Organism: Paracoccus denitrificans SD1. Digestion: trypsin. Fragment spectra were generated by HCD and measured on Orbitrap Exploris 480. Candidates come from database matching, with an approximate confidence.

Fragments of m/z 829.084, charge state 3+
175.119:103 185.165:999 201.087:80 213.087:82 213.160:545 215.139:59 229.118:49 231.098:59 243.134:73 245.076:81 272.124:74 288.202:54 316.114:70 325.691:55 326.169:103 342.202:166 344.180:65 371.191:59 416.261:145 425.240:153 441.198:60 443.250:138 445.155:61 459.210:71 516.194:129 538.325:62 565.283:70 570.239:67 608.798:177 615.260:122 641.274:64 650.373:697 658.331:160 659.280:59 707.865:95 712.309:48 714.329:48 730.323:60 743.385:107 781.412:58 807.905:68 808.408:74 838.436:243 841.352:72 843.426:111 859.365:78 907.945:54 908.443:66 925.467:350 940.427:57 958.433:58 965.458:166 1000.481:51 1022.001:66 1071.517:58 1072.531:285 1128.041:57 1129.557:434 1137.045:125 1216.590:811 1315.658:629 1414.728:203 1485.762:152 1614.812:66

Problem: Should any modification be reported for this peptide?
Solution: Negative.

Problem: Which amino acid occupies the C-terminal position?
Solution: Arginine, i.e. R.

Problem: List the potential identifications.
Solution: VIETLDEAEAVVSGFSGMPHGALR (confidence 99%)

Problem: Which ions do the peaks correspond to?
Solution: 175.119 [y1], 185.165 [a2], 201.087 [internal EA], 213.087 [internal ET-H2O], 213.160 [b2], 215.139 [internal TL], 229.118 [internal LD], 231.098 [internal ET], 243.134 [internal IE], 245.076 [internal DE], 272.124 [internal AEA], 288.202 [y2], 316.114 [internal DEA], 325.691 [y6++], 326.169 [internal IET-H2O], 342.202 [b3], 344.180 [internal IET], 371.191 [internal AEAV], 416.261 [y4], 425.240 [b4-H2O], 443.250 [b4], 445.155 [internal DEAE], 459.210 [internal ETLD], 538.325 [b5-H2O], 565.283 [y11++], 608.798 [y12++], 650.373 [y6], 658.331 [y13++], 707.865 [y14++], 743.385 [y15++], 781.412 [y7], 807.905 [y16++], 808.408 [y16++ 13C], 838.436 [y8], 843.426 [y17++], 907.945 [y18++], 908.443 [y9-NH3], 925.467 [y9], 965.458 [y19++], 1000.481 [b9], 1022.001 [y20++], 1071.517 [b10], 1072.531 [y10], 1128.041 [y22-H2O++], 1129.557 [y11], 1137.045 [y22++], 1216.590 [y12], 1315.658 [y13], 1414.728 [y14], 1485.762 [y15], 1614.812 [y16]